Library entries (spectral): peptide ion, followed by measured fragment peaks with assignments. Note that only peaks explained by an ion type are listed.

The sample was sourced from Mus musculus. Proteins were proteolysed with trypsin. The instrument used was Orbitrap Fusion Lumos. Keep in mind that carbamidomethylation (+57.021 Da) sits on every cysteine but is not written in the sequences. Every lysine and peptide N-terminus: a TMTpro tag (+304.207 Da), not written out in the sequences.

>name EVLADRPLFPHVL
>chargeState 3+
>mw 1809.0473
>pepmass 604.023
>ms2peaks
[1579.890,8] = b11; [1551.896,9] = a11;
[1442.832,8] = b10; [1345.779,100] = b9;
[1317.784,41] = a9; [1198.711,42] = b8;
[1170.716,10] = a8; [1164.654,1] = y10;
[1085.628,1] = b7; [988.574,7] = b6;
[971.548,1] = b6-NH3; [832.471,3] = b5;
[646.409,3] = b3; [533.325,5] = b2;
[514.313,2] = RPLF internal; [465.282,1] = y4;
[434.257,4] = b1; [368.229,1] = y3;
[334.187,1] = PHV internal; [305.214,2] = whole tag;
[237.134,1] = HV internal; [235.119,5] = PH internal;
[231.170,2] = y2; [209.139,1] = HV-CO internal;
[207.124,4] = PH-CO internal; [120.081,9] = imm. F;
[110.071,5] = imm. H
END
Estimated probability: 99%

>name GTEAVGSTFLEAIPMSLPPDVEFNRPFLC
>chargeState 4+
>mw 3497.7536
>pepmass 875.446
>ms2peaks
[1490.708,100] = y12; [1467.764,5] = b12;
[1396.728,5] = b11; [1393.656,31] = y11;
[1296.603,13] = y10; [1267.683,6] = b10;
[1181.575,19] = y9; [1154.600,9] = b9;
[1136.591,29] = b9-H2O; [1082.509,16] = y8;
[1007.533,9] = b8; [989.521,38] = b8-H2O;
[953.464,20] = y7; [906.484,10] = b7;
[888.474,11] = b7-H2O; [819.453,35] = b6;
[806.397,6] = y6; [762.431,46] = b5;
[663.363,56] = b4; [592.326,18] = b3;
[538.251,4] = PPDVE internal; [536.253,6] = y4;
[463.284,3] = b2; [316.132,14] = PMS internal;
[314.170,3] = LEA internal; [310.139,7] = PPD internal;
[305.214,7] = whole tag; [298.122,18] = PMS-H2O internal;
[292.132,3] = y2; [261.159,4] = FL internal;
[243.134,7] = LE internal; [233.164,5] = FL-CO internal;
[229.100,9] = PM internal; [215.139,3] = LE-CO internal;
[213.087,6] = PD internal; [201.105,8] = PM-CO internal;
[179.048,9] = y1; [120.080,25] = imm. F
END
Estimated probability: 99%